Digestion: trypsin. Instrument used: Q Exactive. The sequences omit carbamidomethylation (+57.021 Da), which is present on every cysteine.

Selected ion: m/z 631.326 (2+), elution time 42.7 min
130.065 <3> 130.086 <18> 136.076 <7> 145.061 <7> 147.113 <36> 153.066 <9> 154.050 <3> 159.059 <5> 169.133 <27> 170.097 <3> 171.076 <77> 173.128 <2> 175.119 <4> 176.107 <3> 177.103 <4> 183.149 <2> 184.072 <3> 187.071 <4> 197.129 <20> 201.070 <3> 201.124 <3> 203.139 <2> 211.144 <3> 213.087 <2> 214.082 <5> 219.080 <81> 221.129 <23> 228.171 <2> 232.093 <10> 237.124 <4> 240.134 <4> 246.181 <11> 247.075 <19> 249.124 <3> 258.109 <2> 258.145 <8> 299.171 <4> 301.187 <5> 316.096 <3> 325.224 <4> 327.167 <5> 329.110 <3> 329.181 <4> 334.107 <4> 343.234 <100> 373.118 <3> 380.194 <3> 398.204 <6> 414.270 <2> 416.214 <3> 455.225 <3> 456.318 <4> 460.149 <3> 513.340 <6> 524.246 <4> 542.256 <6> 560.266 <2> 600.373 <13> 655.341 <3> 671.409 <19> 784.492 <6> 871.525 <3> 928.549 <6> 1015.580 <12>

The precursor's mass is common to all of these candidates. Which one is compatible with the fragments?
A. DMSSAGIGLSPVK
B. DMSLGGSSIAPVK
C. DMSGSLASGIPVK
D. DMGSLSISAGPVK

Candidate C: DMSGSLASGIPVK.

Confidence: confident
Marked peaks:
y1+ +K	147.113
y2+ +V	246.181
y3+ +P	343.234
y4+ +I	456.318
y5+ +G	513.340
y6+ +S	600.373
y7+ +A	671.409
y8+ +L	784.492
y9+ +S	871.525
y10+ +G	928.549
y11+ +S	1015.580
b2+ +DM	247.075
b3+ +S	334.107
y1-NH3+	130.086
y2-H2O+	228.171
y3-H2O+	325.224
b3-H2O+	316.096
b4-H2O+	373.118
b5-H2O+	460.149
a2+	219.080
internal SG	145.061
internal PV-CO	169.133
internal SL-CO	173.128
internal IP-CO	183.149
internal PV	197.129
internal SL	201.124
internal IP	211.144
internal SGS-H2O	214.082
internal SGS	232.093
internal GSL-H2O	240.134
internal GSL	258.145
internal GSLA	329.181